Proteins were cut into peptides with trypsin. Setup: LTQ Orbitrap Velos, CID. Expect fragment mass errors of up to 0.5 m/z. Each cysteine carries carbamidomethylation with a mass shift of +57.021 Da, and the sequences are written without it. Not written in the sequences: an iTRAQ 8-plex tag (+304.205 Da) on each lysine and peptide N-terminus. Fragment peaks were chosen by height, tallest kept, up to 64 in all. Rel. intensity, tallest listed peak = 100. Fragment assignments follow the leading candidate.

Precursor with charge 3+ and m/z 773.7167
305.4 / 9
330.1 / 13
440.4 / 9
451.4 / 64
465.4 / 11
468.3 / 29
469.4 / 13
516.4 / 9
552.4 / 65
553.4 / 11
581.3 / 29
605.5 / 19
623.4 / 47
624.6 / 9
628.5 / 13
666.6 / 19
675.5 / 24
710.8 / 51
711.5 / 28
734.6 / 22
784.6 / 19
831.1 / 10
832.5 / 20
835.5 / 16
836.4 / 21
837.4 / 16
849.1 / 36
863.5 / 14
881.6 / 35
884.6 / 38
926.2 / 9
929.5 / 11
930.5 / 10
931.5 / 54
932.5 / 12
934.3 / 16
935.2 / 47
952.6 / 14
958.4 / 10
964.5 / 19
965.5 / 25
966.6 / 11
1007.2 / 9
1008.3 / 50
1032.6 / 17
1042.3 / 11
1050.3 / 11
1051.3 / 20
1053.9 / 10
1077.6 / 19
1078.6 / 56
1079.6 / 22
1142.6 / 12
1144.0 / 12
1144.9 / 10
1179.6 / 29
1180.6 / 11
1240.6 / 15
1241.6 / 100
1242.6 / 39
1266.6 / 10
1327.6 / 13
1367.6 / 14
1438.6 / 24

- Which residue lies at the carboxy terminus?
  Lysine [K].

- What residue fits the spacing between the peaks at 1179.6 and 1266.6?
  Taking the difference yields 87.0, in agreement with serine (S), residue mass 87.0.

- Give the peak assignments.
  y1 = 451.4; b1 = 465.4; y2 = 552.4; y2 M+1 = 553.4; b7-H2O++ = 581.3; y3 = 623.4; b9-H2O++ = 675.5; b10-H2O++ = 710.8; b11++ = 784.6; b4 = 832.5; b12++ = 849.1; y5-H2O = 863.5; y5 = 881.6; b13++ = 884.6; b5 = 931.5; b5 M+1 = 932.5; b14++ = 935.2; y6 = 952.6; b6 = 1032.6; b7 = 1179.6; b7 M+1 = 1180.6; b8 = 1266.6; b9 = 1367.6; b10 = 1438.6

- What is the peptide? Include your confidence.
    CYGFVTM[+15.9949]STAEEATK (0.99)